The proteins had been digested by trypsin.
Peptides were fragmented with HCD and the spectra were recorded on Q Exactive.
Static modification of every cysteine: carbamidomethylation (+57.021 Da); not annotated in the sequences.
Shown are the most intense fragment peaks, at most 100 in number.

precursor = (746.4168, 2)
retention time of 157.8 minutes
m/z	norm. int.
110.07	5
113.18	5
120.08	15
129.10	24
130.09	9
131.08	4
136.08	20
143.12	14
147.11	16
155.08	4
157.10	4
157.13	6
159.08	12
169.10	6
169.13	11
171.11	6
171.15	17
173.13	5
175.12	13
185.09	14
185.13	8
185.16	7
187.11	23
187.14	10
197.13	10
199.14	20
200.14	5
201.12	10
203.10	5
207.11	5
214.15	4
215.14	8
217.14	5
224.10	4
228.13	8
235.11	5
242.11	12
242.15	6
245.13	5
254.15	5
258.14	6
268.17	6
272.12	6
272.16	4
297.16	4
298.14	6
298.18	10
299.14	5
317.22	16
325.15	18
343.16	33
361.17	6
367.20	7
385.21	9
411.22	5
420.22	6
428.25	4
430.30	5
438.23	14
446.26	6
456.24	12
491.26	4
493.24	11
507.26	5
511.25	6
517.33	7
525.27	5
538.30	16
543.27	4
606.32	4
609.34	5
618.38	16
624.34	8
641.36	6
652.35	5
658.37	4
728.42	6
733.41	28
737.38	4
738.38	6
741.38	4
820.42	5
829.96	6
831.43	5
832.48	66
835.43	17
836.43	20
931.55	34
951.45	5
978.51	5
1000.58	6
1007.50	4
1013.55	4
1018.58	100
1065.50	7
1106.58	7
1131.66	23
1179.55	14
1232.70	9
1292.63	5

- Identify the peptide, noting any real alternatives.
  1) ASTTLSVVDTSIGIK: 99%

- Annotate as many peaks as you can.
  147.11 (y1), 317.22 (y3), 430.30 (y4), 517.33 (y5), 618.38 (y6), 733.41 (y7), 832.48 (y8), 931.55 (y9), 1018.58 (y10), 1131.66 (y11), 1232.70 (y12), 159.08 (b2), 361.17 (b4), 129.10 (y1-H2O), 130.09 (y1-NH3), 658.37 (y13-H2O++), 242.11 (b3-H2O), 343.16 (b4-H2O), 456.24 (b5-H2O), 543.27 (b6-H2O), 131.08 (a2), 258.14 (int. SIG)

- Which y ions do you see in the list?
  y1, y3, y4, y5, y6, y7, y8, y9, y10, y11 and y12.

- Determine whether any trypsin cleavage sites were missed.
  There are none.

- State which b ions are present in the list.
  b2 and b4.

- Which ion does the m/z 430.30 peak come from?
  Identity of m/z 430.30: y4 - the last 4 residues (IGIK), charge 1+.